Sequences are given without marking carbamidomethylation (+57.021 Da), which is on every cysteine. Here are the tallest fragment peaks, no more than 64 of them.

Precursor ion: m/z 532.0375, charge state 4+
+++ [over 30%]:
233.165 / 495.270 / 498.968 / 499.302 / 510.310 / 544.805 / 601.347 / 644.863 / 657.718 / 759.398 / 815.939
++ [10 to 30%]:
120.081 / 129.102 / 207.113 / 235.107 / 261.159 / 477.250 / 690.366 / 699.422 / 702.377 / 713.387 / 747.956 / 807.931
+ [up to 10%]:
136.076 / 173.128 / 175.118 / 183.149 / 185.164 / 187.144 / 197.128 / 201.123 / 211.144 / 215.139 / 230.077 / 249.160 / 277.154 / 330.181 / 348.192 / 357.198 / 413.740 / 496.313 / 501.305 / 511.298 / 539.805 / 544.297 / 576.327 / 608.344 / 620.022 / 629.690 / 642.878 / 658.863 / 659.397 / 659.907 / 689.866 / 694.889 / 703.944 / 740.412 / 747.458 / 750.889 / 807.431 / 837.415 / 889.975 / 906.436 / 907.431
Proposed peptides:
#1 IFSFINDSIVYLHCKLR (99%)
Elemental formula: C99H153N25O25S
Calculated monoisotopic mass: 2124.1190 Da
Error: +0.9 ppm
Observed mass: 2124.121 Da
Residues the ladder does not order: I1-F2, V10-Y11, C14-L16
Ions assigned: 544.805 y(8)^2; 759.398 y(12)^2; 601.347 y(9)^2; 644.863 y(10)^2; 233.165 a(2); 815.939 y(13)^2; 702.377 y(11)^2; 207.113 int. FS-CO; 120.081 immonium F; 261.159 b(2); 235.107 int. FS; 477.250 b(4)-H2O; 713.387 y(5); 807.931 y(13)-NH3^2 iso1; 136.076 immonium Y; 807.431 y(13)-NH3^2; 750.889 y(12)-NH3^2; 249.160 int. YL-CO; 348.192 b(3); 413.740 y(6)^2; 357.198 y(5)^2; 608.344 b(5); 201.123 int. SI; 230.077 int. ND; 837.415 b(7); 544.297 y(13)^3; 173.128 int. SI-CO; 576.327 y(4); 330.181 b(3)-H2O; 906.436 b(8)-H2O; 175.118 y(1); 277.154 int. YL

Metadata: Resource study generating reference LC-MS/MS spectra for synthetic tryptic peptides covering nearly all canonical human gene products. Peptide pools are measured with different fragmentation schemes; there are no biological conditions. Sample conditions: run type: standard. Fragmentation was carried out by HCD. Source: synthetic peptides.